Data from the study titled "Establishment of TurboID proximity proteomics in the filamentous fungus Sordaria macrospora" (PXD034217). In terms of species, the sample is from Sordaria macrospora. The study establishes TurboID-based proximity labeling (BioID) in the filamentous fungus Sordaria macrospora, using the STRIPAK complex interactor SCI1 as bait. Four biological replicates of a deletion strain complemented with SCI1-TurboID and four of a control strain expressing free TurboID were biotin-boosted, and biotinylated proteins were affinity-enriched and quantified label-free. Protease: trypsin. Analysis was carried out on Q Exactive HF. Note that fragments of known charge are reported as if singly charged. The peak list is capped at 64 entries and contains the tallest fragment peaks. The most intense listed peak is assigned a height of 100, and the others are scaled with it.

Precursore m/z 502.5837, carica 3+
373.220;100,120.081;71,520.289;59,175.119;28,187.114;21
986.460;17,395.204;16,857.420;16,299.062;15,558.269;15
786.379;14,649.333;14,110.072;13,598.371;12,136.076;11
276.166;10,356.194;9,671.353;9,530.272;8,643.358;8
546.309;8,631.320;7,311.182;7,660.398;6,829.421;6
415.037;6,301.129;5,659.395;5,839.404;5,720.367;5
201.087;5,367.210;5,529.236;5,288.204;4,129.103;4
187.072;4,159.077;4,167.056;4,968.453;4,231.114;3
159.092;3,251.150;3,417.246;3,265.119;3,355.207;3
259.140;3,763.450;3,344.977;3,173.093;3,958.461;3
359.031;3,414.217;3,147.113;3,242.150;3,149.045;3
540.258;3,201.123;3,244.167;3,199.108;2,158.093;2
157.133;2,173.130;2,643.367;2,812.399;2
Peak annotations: 175.119 (y1), 276.166 (y2), 373.220 (y3), 187.114 (y3²⁺), 520.289 (y4), 649.333 (y5), 720.367 (y6), 395.204 (b4), 558.269 (b5), 671.353 (b6), 786.379 (b7), 857.420 (b8), 986.460 (b9), 158.093 (y1-NH3), 259.140 (y2-NH3), 355.207 (y3-H2O), 356.194 (y3-NH3), 631.320 (y5-H2O), 540.258 (b5-H2O), 839.404 (b8-H2O), 968.453 (b9-H2O), 367.210 (a4), 530.272 (a5), 643.358 (a6), 829.421 (a8), 958.461 (a9), 159.077 (internal DA-CO), 173.093 (internal AE-CO), 173.130 (internal SI-CO), 187.072 (internal DA), 199.108 (internal PT), 201.087 (internal AE), 201.123 (internal SI), 251.150 (internal IH), 301.129 (internal HY), 414.217 (internal IHY), 110.072 (H immonium), 120.081 (F immonium), 136.076 (Y immonium)
Best candidate: GSIHYLDAEFPTR - 0.99
Modified residues: none
Precursor error: -1.2 ppm
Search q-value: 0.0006
Source protein: Amine oxidase (SMACR_00731, A0A8S9A3S4)
Position in protein: 325-337
Protein's organism: Sordaria macrospora
Measured neutral mass: 1504.729 Da
Order not shown by the fragments: G1-H4